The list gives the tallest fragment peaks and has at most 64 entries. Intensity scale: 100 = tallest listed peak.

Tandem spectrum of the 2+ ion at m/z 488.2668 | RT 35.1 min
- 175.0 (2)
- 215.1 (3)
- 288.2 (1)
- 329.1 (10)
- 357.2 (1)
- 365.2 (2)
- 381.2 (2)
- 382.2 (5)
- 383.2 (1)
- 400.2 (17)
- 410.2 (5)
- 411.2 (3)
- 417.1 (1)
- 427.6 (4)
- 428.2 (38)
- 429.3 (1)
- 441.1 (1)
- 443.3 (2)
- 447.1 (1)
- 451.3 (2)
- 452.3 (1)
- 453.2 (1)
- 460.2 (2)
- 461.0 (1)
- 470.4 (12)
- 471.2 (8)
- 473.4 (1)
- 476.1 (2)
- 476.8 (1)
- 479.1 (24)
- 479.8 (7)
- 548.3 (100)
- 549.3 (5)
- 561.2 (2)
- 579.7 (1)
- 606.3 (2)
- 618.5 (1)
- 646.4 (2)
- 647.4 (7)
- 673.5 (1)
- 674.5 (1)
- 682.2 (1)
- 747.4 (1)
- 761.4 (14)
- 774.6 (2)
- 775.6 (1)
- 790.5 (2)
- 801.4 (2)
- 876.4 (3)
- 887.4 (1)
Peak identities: 451.3 y3 | 548.3 y4 | 647.4 y5 | 761.4 y6 | 876.4 y7 | 215.1 b2 | 329.1 b3 | 428.2 b4 | 801.4 b7 | 410.2 b4-H2O | 400.2 a4 | 479.1 precursor-H2O++ | 429.3 b4 M+1 | 549.3 y4 M+1
What it could be:
- VDNVPYLR: secure, 99%
Elemental formula: C44H70N12O13 | Calculated monoisotopic mass: 974.5185 Da | Precursor error: +0.5 ppm | Bonds covered: 6 of 7 | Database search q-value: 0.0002

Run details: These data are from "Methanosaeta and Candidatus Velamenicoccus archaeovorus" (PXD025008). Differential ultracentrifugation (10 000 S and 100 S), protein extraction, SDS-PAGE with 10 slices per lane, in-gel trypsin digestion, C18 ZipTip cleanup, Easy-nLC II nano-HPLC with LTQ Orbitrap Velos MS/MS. The sample: run type: fraction series; organism: Methanosaeta and Candidatus Velamenicoccus archaeovorus (enrichment culture); material: cells; medium: methanogenic medium with limonene as carbon source; extract: 10 000 S pellet (10kS cells); fraction: gel slice 02. Digestion: trypsin. Fragmentation was carried out by CID, with LTQ Orbitrap Velos as the instrument. MS2 resolution: low (0.5 m/z tolerance).